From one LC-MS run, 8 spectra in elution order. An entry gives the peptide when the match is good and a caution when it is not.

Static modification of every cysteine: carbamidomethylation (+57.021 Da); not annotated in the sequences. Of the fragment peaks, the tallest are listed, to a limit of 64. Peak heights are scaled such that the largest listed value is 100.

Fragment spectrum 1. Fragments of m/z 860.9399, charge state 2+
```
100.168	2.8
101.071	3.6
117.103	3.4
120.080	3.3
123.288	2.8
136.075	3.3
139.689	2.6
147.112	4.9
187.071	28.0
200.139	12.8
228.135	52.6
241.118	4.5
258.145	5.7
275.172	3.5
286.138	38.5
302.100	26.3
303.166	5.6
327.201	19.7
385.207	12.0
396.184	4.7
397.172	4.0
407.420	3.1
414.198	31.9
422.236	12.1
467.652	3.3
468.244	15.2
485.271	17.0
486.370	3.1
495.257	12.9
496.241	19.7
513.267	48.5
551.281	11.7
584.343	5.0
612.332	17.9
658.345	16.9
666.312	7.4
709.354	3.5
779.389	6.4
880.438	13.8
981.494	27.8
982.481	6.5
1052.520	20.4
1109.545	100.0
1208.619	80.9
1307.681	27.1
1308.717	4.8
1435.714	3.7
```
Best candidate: GEVQVVGATTLDEFQK
Match confidence: 99%
Competing matches: none
Elemental formula: C75H121N19O27
Observed mass: 1719.865 Da
What each peak is:
```
100.168	2.8 <?>
101.071	3.6 <Imm-Q>
117.103	3.4 <?>
120.080	3.3 <Imm-F>
123.288	2.8 <?>
136.075	3.3 <?>
139.689	2.6 <?>
147.112	4.9 <y1>
187.071	28.0 <b2>
200.139	12.8 <internal-VQ-CO>
228.135	52.6 <internal-VQ>
241.118	4.5 <?>
258.145	5.7 <a3>
275.172	3.5 <y2>
286.138	38.5 <b3>
302.100	26.3 <?>
303.166	5.6 <?>
327.201	19.7 <internal-VQV>
385.207	12.0 <?>
396.184	4.7 <b4-H2O>
397.172	4.0 <b4-NH3>
407.420	3.1 <?>
414.198	31.9 <b4>
422.236	12.1 <y3>
467.652	3.3 <?>
468.244	15.2 <?>
485.271	17.0 <a5>
486.370	3.1 <?>
495.257	12.9 <b5-H2O>
496.241	19.7 <b5-NH3>
513.267	48.5 <b5>
551.281	11.7 <y4>
584.343	5.0 <a6>
612.332	17.9 <b6>
658.345	16.9 <?>
666.312	7.4 <y5>
709.354	3.5 <?>
779.389	6.4 <y6>
880.438	13.8 <y7>
981.494	27.8 <y8>
982.481	6.5 <?>
1052.520	20.4 <y9>
1109.545	100.0 <y10>
1208.619	80.9 <y11>
1307.681	27.1 <y12>
1308.717	4.8 <?>
1435.714	3.7 <?>
```

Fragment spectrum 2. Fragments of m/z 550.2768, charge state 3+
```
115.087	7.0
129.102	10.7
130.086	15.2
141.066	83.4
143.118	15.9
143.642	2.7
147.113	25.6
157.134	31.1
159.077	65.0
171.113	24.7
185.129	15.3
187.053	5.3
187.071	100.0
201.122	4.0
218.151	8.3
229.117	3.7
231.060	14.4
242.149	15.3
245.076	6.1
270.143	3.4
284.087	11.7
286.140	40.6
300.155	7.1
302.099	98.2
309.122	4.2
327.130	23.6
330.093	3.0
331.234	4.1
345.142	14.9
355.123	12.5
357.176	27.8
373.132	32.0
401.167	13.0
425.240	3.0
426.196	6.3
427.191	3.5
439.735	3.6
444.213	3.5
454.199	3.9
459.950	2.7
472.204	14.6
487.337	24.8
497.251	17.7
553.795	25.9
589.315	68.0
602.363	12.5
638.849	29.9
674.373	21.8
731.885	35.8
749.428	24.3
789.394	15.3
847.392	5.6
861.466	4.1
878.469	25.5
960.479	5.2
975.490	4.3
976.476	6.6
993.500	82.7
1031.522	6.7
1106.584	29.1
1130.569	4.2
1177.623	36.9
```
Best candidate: ADDAVAIDEFDRLAK
Match confidence: 99%
Competing matches: none
Elemental formula: C71H113N19O26
Observed mass: 1647.809 Da
What each peak is:
```
115.087	7.0 <?>
129.102	10.7 <y1-H2O>
130.086	15.2 <y1-NH3>
141.066	83.4 <?>
143.118	15.9 <internal-AV-CO>
143.642	2.7 <?>
147.113	25.6 <y1>
157.134	31.1 <internal-AI-CO>
159.077	65.0 <a2>
171.113	24.7 <internal-AV>
185.129	15.3 <internal-AI>
187.053	5.3 <?>
187.071	100.0 <b2>
201.122	4.0 <y2-NH3>
218.151	8.3 <y2>
229.117	3.7 <internal-ID>
231.060	14.4 <internal-DD>
242.149	15.3 <internal-AVA>
245.076	6.1 <internal-DE>
270.143	3.4 <?>
284.087	11.7 <b3-H2O>
286.140	40.6 <internal-DAV>
300.155	7.1 <internal-AID>
302.099	98.2 <b3>
309.122	4.2 <?>
327.130	23.6 <?>
330.093	3.0 <?>
331.234	4.1 <y3>
345.142	14.9 <a4>
355.123	12.5 <b4-H2O>
357.176	27.8 <internal-DAVA>
373.132	32.0 <b4>
401.167	13.0 <internal-DDAV>
425.240	3.0 <?>
426.196	6.3 <?>
427.191	3.5 <?>
439.735	3.6 <y7^2>
444.213	3.5 <?>
454.199	3.9 <?>
459.950	2.7 <?>
472.204	14.6 <b5>
487.337	24.8 <y4>
497.251	17.7 <y8^2>
553.795	25.9 <y9^2>
589.315	68.0 <y10^2>
602.363	12.5 <y5>
638.849	29.9 <y11^2>
674.373	21.8 <y12^2>
731.885	35.8 <y13^2>
749.428	24.3 <y6>
789.394	15.3 <y14^2>
847.392	5.6 <?>
861.466	4.1 <?>
878.469	25.5 <y7>
960.479	5.2 <?>
975.490	4.3 <y8-H2O>
976.476	6.6 <y8-NH3>
993.500	82.7 <y8>
1031.522	6.7 <?>
1106.584	29.1 <y9>
1130.569	4.2 <?>
1177.623	36.9 <y10>
```

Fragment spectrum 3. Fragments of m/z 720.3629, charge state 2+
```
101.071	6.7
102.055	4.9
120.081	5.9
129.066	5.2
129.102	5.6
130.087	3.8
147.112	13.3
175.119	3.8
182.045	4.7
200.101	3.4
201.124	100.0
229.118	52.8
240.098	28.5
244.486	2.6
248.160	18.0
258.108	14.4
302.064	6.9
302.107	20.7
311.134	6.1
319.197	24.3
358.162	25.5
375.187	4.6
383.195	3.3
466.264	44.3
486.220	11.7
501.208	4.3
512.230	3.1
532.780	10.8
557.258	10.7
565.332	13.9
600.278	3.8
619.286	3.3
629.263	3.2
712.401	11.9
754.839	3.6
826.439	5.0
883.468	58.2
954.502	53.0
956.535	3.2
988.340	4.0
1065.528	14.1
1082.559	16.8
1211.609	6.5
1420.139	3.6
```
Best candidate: DLEQAGNFVFATK
Match confidence: 99%
Competing matches: none
Elemental formula: C65H98N16O21
Observed mass: 1438.711 Da
What each peak is:
```
101.071	6.7 <Imm-Q>
102.055	4.9 <Imm-E>
120.081	5.9 <Imm-F>
129.066	5.2 <internal-AG>
129.102	5.6 <y1-H2O>
130.087	3.8 <y1-NH3>
147.112	13.3 <y1>
175.119	3.8 <?>
182.045	4.7 <?>
200.101	3.4 <internal-QA>
201.124	100.0 <a2>
229.118	52.8 <b2>
240.098	28.5 <internal-EQ-H2O>
244.486	2.6 <?>
248.160	18.0 <y2>
258.108	14.4 <internal-EQ>
302.064	6.9 <?>
302.107	20.7 <?>
311.134	6.1 <?>
319.197	24.3 <y3>
358.162	25.5 <b3>
375.187	4.6 <?>
383.195	3.3 <?>
466.264	44.3 <y4>
486.220	11.7 <b4>
501.208	4.3 <?>
512.230	3.1 <?>
532.780	10.8 <y10-H2O^2>
557.258	10.7 <b5>
565.332	13.9 <y5>
600.278	3.8 <?>
619.286	3.3 <?>
629.263	3.2 <?>
712.401	11.9 <y6>
754.839	3.6 <?>
826.439	5.0 <y7>
883.468	58.2 <y8>
954.502	53.0 <y9>
956.535	3.2 <?>
988.340	4.0 <?>
1065.528	14.1 <y10-NH3>
1082.559	16.8 <y10>
1211.609	6.5 <y11>
1420.139	3.6 <?>
```

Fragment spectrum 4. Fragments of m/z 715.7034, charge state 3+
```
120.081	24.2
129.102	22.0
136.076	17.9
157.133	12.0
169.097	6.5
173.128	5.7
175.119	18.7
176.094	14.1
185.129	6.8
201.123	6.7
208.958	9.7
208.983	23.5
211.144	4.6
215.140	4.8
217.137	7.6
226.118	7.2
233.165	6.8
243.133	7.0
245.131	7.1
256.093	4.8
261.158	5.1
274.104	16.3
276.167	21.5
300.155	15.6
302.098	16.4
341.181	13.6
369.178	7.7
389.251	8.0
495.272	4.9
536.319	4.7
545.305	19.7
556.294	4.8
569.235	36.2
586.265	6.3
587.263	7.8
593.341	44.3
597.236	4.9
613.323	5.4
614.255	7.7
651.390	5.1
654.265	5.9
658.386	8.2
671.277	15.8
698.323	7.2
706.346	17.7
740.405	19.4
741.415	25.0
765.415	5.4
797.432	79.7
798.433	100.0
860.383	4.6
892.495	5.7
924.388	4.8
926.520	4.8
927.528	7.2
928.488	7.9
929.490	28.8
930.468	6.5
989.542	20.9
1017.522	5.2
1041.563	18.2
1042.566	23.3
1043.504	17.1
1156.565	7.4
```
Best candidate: LADIGSDHAYLPAYLGLNNK
Match confidence: 90%
Competing matches: none
Elemental formula: C97H149N25O30
Observed mass: 2144.088 Da
What each peak is:
```
120.081	24.2 <?>
129.102	22.0 <y1-H2O>
136.076	17.9 <Imm-Y>
157.133	12.0 <a2>
169.097	6.5 <?>
173.128	5.7 <?>
175.119	18.7 <?>
176.094	14.1 <?>
185.129	6.8 <b2>
201.123	6.7 <?>
208.958	9.7 <?>
208.983	23.5 <?>
211.144	4.6 <?>
215.140	4.8 <?>
217.137	7.6 <?>
226.118	7.2 <?>
233.165	6.8 <?>
243.133	7.0 <?>
245.131	7.1 <?>
256.093	4.8 <?>
261.158	5.1 <y2>
274.104	16.3 <?>
276.167	21.5 <?>
300.155	15.6 <b3>
302.098	16.4 <?>
341.181	13.6 <?>
369.178	7.7 <?>
389.251	8.0 <?>
495.272	4.9 <y9^2>
536.319	4.7 <?>
545.305	19.7 <y5>
556.294	4.8 <?>
569.235	36.2 <?>
586.265	6.3 <?>
587.263	7.8 <?>
593.341	44.3 <?>
597.236	4.9 <?>
613.323	5.4 <?>
614.255	7.7 <?>
651.390	5.1 <?>
654.265	5.9 <?>
658.386	8.2 <y6>
671.277	15.8 <?>
698.323	7.2 <?>
706.346	17.7 <?>
740.405	19.4 <?>
741.415	25.0 <?>
765.415	5.4 <?>
797.432	79.7 <?>
798.433	100.0 <?>
860.383	4.6 <?>
892.495	5.7 <y8>
924.388	4.8 <?>
926.520	4.8 <?>
927.528	7.2 <?>
928.488	7.9 <?>
929.490	28.8 <?>
930.468	6.5 <?>
989.542	20.9 <y9>
1017.522	5.2 <?>
1041.563	18.2 <?>
1042.566	23.3 <?>
1043.504	17.1 <?>
1156.565	7.4 <b11>
```

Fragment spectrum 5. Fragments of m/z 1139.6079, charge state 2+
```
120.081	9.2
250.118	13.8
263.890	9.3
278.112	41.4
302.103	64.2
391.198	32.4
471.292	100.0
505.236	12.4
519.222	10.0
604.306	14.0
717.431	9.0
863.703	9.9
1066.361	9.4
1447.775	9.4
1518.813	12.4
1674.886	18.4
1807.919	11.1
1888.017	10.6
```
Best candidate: NYINVGVATDTDKGLFVPNIK
Match confidence: 90%
Competing matches: none
Elemental formula: C103H164N26O32
Observed mass: 2277.201 Da
What each peak is:
```
120.081	9.2 <Imm-F>
250.118	13.8 <a2>
263.890	9.3 <?>
278.112	41.4 <b2>
302.103	64.2 <?>
391.198	32.4 <b3>
471.292	100.0 <y4>
505.236	12.4 <b4>
519.222	10.0 <?>
604.306	14.0 <b5>
717.431	9.0 <y6>
863.703	9.9 <?>
1066.361	9.4 <?>
1447.775	9.4 <y13>
1518.813	12.4 <y14>
1674.886	18.4 <y16>
1807.919	11.1 <b17>
1888.017	10.6 <y18>
```

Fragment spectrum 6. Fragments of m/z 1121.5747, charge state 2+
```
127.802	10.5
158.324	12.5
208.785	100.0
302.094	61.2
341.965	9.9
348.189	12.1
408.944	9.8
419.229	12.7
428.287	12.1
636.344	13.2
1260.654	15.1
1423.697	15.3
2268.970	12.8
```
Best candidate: SIFALAESYPDLKANQEFAK
Match confidence: 60%
Competing matches: none
Observed mass: 2241.135 Da
What each peak is:
```
127.802	10.5 <?>
158.324	12.5 <?>
208.785	100.0 <?>
302.094	61.2 <?>
341.965	9.9 <?>
348.189	12.1 <b3>
408.944	9.8 <?>
419.229	12.7 <b4>
428.287	12.1 <?>
636.344	13.2 <?>
1260.654	15.1 <y11>
1423.697	15.3 <y12>
2268.970	12.8 <?>
```

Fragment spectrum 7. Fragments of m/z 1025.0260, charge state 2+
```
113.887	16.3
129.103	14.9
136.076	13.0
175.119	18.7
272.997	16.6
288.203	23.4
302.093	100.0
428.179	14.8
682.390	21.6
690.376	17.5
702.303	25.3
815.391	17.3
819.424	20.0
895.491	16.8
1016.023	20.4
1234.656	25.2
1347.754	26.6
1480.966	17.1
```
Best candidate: SGDSVGQALSSLKEATTELR
Match confidence: 90%
Competing matches: none
Elemental formula: C84H145N25O34
Observed mass: 2048.037 Da
What each peak is:
```
113.887	16.3 <?>
129.103	14.9 <?>
136.076	13.0 <?>
175.119	18.7 <y1>
272.997	16.6 <?>
288.203	23.4 <y2>
302.093	100.0 <?>
428.179	14.8 <b5-H2O>
682.390	21.6 <?>
690.376	17.5 <y6>
702.303	25.3 <b8>
815.391	17.3 <b9>
819.424	20.0 <y7>
895.491	16.8 <y17^2>
1016.023	20.4 <prec-H2O^2>
1234.656	25.2 <y11>
1347.754	26.6 <y12>
1480.966	17.1 <?>
```

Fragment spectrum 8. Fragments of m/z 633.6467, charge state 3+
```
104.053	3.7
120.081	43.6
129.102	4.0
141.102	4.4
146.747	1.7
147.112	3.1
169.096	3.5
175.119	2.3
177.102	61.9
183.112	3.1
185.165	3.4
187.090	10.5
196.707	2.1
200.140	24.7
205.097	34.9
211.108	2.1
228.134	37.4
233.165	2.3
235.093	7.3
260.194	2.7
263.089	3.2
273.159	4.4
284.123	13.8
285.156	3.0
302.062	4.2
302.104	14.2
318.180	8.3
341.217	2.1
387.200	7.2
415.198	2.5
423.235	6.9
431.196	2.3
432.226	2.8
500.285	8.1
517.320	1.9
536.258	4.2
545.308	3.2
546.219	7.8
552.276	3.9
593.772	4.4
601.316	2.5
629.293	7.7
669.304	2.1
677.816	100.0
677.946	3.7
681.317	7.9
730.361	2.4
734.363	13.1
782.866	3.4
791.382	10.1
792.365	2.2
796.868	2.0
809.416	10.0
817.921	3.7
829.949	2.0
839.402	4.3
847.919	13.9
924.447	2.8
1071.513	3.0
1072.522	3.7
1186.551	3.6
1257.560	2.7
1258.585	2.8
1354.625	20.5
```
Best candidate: GFLNLPADFDKEEFTR
Match confidence: 99%
Competing matches: none
Elemental formula: C87H127N21O27
Observed mass: 1897.918 Da
What each peak is:
```
104.053	3.7 <?>
120.081	43.6 <Imm-F>
129.102	4.0 <?>
141.102	4.4 <internal-PA-CO>
146.747	1.7 <?>
147.112	3.1 <?>
169.096	3.5 <internal-PA>
175.119	2.3 <y1>
177.102	61.9 <a2>
183.112	3.1 <?>
185.165	3.4 <?>
187.090	10.5 <b2-H2O>
196.707	2.1 <?>
200.140	24.7 <internal-LN-CO>
205.097	34.9 <b2>
211.108	2.1 <?>
228.134	37.4 <internal-LN>
233.165	2.3 <?>
235.093	7.3 <?>
260.194	2.7 <?>
263.089	3.2 <?>
273.159	4.4 <?>
284.123	13.8 <internal-PAD>
285.156	3.0 <?>
302.062	4.2 <?>
302.104	14.2 <?>
318.180	8.3 <b3>
341.217	2.1 <internal-LNL>
387.200	7.2 <?>
415.198	2.5 <b4-NH3>
423.235	6.9 <y3>
431.196	2.3 <internal-PADF>
432.226	2.8 <b4>
500.285	8.1 <?>
517.320	1.9 <?>
536.258	4.2 <y8^2>
545.308	3.2 <b5>
546.219	7.8 <internal-PADFD>
552.276	3.9 <y4>
593.772	4.4 <y9^2>
601.316	2.5 <?>
629.293	7.7 <y10^2>
669.304	2.1 <y11-NH3^2>
677.816	100.0 <y11^2>
677.946	3.7 <?>
681.317	7.9 <y5>
730.361	2.4 <?>
734.363	13.1 <y12^2>
782.866	3.4 <y13-NH3^2>
791.382	10.1 <y13^2>
792.365	2.2 <?>
796.868	2.0 <?>
809.416	10.0 <y6>
817.921	3.7 <?>
829.949	2.0 <?>
839.402	4.3 <y14-NH3^2>
847.919	13.9 <y14^2>
924.447	2.8 <y7>
1071.513	3.0 <y8>
1072.522	3.7 <b10-H2O>
1186.551	3.6 <y9>
1257.560	2.7 <y10>
1258.585	2.8 <?>
1354.625	20.5 <y11>
```

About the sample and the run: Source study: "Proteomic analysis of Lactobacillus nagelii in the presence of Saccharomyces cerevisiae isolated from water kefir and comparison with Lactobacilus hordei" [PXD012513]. The sample: organism: Liquorilactobacillus hordei; strain: TMW 1.1822; material: whole culture cells; treatment: none (single culture); time: 10 hour; medium: water kefir medium. The proteins had been digested by trypsin. Fragmentation was carried out by HCD, with Q Exactive HF as the instrument.